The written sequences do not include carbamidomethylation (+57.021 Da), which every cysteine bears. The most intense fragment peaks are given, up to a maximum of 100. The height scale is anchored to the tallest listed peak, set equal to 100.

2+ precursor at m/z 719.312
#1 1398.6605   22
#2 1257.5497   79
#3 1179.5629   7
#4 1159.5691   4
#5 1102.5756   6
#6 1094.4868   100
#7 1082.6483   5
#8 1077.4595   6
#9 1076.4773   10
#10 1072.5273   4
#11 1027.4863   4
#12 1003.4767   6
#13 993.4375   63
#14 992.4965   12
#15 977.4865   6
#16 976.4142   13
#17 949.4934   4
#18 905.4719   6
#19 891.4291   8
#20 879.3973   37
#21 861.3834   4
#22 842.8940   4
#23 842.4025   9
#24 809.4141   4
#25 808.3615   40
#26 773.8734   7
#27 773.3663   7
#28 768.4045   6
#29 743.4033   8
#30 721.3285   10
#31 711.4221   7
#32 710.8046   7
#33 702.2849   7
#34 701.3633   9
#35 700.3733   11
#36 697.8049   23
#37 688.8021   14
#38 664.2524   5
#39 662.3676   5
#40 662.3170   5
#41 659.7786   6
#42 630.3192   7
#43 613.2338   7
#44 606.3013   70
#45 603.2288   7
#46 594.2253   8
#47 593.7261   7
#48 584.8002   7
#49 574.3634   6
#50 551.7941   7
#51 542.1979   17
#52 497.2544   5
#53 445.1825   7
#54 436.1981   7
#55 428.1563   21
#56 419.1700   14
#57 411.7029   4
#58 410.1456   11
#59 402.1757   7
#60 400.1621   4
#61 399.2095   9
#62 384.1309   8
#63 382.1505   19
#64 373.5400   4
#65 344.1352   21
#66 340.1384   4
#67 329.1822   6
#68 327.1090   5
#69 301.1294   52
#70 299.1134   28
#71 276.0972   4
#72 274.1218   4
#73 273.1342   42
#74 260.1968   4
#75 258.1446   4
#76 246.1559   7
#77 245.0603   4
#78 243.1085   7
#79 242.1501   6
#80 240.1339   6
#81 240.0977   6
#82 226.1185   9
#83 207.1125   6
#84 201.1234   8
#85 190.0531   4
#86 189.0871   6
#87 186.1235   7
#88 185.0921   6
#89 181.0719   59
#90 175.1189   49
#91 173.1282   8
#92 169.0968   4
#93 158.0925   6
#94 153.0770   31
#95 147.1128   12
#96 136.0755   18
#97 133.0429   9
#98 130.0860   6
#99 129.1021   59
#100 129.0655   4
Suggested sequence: [+43.0058]-HYTNASDGLCTR
Confidence: 99%
Runners-up: n/a
Modifications: carbamylation on the N-terminus | Chemical formula: C57H88N20O22S | Monoisotopic mass: 1436.6103 Da | Bonds covered: 9 of 11 | Protein: Tyrosine-protein kinase Lck (LCK, P06239) | Protein's organism: Homo sapiens | Neutral mass: 1436.609 Da | Order not shown by the fragments: G8-L9, C10-T11
Marked peaks: 133.0429: Imm-C(cam) | 136.0755: Imm-Y | 153.0770: a1 | 158.0925: y1-NH3 | 175.1189: y1 | 181.0719: b1 | 274.1218: LC internal | 344.1352: b2 | 419.1700: y3-NH3 | 436.1981: y3 | 445.1825: b3 | 542.1979: b4-NH3 | 606.3013: y5 | 613.2338: b5-NH3 | 710.8046: p-NH3++ | 721.3285: y6 | 808.3615: y7 | 861.3834: y8-H2O | 879.3973: y8 | 976.4142: y9-NH3 | 993.4375: y9 | 1076.4773: y10-H2O | 1077.4595: y10-NH3 | 1094.4868: y10 | 1257.5497: y11

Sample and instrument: Species: Homo sapiens. Sample conditions: clinical group: histologically normal; time: adult; material: natural killer cells; extract: basic reversed-phase peptide fractionation; method: basic reversed-phase fractionation, LTQ Orbitrap Elite; fraction: 16. Digestion protease: trypsin. Ions fragmented via HCD.